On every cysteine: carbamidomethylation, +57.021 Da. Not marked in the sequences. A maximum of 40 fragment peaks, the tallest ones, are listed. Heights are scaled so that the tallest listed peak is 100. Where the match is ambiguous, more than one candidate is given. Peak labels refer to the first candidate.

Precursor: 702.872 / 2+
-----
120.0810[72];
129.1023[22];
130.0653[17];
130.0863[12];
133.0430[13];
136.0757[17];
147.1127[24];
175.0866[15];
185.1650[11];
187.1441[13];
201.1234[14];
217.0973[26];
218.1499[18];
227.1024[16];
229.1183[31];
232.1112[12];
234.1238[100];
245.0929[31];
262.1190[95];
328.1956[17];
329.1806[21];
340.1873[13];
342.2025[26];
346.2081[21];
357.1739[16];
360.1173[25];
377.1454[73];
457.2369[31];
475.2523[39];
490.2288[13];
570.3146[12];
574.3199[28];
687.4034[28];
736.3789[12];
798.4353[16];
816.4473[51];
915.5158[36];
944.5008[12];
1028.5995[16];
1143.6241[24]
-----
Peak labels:
m/z 147.1127: y1 +K
m/z 218.1499: y2 +A
m/z 346.2081: y3 +Q
m/z 475.2523: y4 +E
m/z 574.3199: y5 +V
m/z 687.4034: y6 +L
m/z 816.4473: y7 +E
m/z 915.5158: y8 +V
m/z 1028.5995: y9 +L
m/z 1143.6241: y10 +D
m/z 262.1190: b2 +NF
m/z 377.1454: b3 +D
m/z 490.2288: b4 +L
m/z 129.1023: y1-H2O
m/z 130.0863: y1-NH3
m/z 201.1234: y2-NH3
m/z 328.1956: y3-H2O
m/z 329.1806: y3-NH3
m/z 457.2369: y4-H2O
m/z 798.4353: y7-H2O
m/z 245.0929: b2-NH3
m/z 360.1173: b3-NH3
m/z 234.1238: a2
m/z 229.1183: internal DL
m/z 342.2025: internal LVE
m/z 357.1739: internal VEQ
m/z 120.0810: immonium F
Possible peptides:
1. NFDLVELVEQAK, 0.99
Elemental formula: C63H101N15O21 | Bond coverage: 10 of 11 | Observed mass: 1403.729 Da

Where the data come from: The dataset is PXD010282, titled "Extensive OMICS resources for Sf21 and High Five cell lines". Species in the dataset: Spodoptera frugiperda and Trichoplusia ni. Recorded for this sample: strain: Sf21; material: cells; extract: tryptic peptides, high pH reversed-phase prefractionated; method: MaxQuant Andromeda peak list, HCD FTMS. Proteins were cut into peptides with trypsin. Fragments with a clear isotope pattern were recalculated as singly charged ions.